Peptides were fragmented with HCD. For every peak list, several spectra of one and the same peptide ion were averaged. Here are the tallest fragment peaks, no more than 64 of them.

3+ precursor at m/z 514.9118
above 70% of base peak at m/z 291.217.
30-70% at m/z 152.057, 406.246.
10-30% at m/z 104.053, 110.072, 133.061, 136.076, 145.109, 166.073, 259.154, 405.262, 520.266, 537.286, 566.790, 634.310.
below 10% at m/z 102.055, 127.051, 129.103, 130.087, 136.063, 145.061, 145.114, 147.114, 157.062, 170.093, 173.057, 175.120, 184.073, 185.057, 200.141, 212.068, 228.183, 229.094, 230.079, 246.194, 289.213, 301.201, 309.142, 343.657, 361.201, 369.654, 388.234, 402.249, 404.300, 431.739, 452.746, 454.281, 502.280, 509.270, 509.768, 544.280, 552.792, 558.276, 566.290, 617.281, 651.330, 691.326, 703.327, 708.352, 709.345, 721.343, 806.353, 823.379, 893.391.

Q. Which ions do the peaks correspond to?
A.
mz,ion
104.053,Imm-M
145.109,whole tag
229.094,int. NN
259.154,b1
291.217,y1
388.234,y2-18
406.246,y2
520.266,b3
537.286,y3
617.281,b4-17
634.310,b4
651.330,y4
691.326,y5-17
703.327,b5-18
708.352,y5
709.345,y5+i
721.343,b5

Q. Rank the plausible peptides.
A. (itraq4)-NFNNSNGNMDK(itraq4)
Reliability: firm, 99%